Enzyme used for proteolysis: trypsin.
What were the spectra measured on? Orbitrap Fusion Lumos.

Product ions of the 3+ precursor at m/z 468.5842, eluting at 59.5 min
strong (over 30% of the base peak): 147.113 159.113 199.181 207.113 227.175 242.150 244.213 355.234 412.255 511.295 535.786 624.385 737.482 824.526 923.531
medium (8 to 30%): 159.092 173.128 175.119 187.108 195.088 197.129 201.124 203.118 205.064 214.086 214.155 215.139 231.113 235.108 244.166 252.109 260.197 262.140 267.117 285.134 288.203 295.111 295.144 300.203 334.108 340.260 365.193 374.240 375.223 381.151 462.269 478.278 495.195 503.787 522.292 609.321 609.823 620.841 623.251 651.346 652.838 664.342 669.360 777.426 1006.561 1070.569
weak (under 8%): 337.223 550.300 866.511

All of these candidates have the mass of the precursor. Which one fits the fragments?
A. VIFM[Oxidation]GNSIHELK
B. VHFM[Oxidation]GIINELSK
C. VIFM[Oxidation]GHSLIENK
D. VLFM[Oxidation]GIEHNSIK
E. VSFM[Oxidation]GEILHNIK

Choice E, VSFM[Oxidation]GEILHNIK. b and y ions matched to peaks: 3 for A, 2 for B, 2 for C, 3 for D and 13 for E.

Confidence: 99%
Interpreted peaks: y(1) (147.113), a(2) (159.113), b(2) (187.108), y(2) (260.197), internal M[Oxidation]GE (334.108), internal LHN (365.193), y(3) (374.240), y(8)(2+) (462.269), internal ILHN (478.278), y(9)-64(2+) (503.787), y(4) (511.295), y(9)(2+) (535.786), y(10)(2+) (609.321), y(10)(2+) 13C (609.823), y(11)-64(2+) (620.841), y(5) (624.385), y(11)(2+) (652.838), y(7) (866.511), y(8) (923.531), y(9) (1070.569)